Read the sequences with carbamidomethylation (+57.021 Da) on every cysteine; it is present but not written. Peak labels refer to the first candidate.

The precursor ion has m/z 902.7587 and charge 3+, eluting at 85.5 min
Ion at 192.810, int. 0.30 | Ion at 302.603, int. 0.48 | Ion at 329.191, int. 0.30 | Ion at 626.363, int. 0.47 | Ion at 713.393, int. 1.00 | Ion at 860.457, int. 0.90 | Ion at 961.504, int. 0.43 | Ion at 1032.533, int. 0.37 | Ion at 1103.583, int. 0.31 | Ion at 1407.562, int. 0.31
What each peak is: {"y7": 713.393, "y8": 860.457, "y6": 626.363, "y9": 961.504, "y10": 1032.533, "y11": 1103.583, "b13": 1407.562, "y3": 329.191}
Shortlist:
1. MADESDSKDVVDDPVAATFSPSLPGR (0.90)
Molecular formula: C114H180N30O44S; Precursor error: +1.9 ppm; Bond coverage: 8 of 25; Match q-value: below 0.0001; Neutral mass: 2705.254 Da; Order not shown by the fragments: M1-D13, P14-V15, P21-L23, P24-R26

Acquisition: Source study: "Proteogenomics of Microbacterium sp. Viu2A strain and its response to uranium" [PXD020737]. The material is from Microbacterium sp. The sample: strain: Viu2A. Protease: trypsin. The experiment used Q Exactive HF as its mass spectrometer.